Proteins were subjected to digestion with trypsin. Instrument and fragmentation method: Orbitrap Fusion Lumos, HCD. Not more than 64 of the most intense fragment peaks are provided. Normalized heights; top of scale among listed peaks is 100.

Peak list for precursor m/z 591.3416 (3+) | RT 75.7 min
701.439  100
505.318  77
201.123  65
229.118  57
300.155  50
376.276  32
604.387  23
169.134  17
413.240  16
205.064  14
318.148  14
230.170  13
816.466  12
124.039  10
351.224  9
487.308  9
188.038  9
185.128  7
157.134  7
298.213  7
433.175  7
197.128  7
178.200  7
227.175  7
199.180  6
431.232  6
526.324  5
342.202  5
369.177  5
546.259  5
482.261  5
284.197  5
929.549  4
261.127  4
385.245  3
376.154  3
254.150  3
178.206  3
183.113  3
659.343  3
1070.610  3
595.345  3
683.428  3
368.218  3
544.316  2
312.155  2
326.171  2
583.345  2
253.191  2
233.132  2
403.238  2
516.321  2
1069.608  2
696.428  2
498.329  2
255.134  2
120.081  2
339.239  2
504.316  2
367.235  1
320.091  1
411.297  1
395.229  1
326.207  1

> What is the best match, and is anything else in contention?
DLAILLGM(ox)LDPVEK(tmt)
Chance of being right: 0.98

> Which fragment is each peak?
701.439 y4+
505.318 y2+
201.123 a2+
229.118 b2+
300.155 b3+
376.276 y1+
604.387 y3+
169.134 int. PV-CO
413.240 b4+
205.064 int. GM(ox)
318.148 int. LGM(ox)
230.170 intact tag
816.466 y5+
351.224 y4++
487.308 y2-H2O+
185.128 int. LA
157.134 int. LA-CO
298.213 int. LAI
433.175 int. GM(ox)LD
197.128 int. PV
227.175 int. IL
199.180 int. IL-CO
431.232 int. LLGM(ox)
526.324 b5+
284.197 int. LLG
929.549 y6+
261.127 int. M(ox)L
385.245 a4+
376.154 int. M(ox)LD
683.428 y4-H2O+
312.155 int. DPV
326.171 int. LDP
233.132 int. M(ox)L-CO
1069.608 y8-CH4SO+
696.428 b7+
498.329 a5+
411.297 int. LAIL
395.229 b4-H2O+

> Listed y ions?
y1, y2, y3, y4, y5 and y6.

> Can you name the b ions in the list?
b2, b3, b4, b5 and b7.

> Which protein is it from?
Peroxiredoxin-6 (Prdx6, O08709), residues 109 to 122.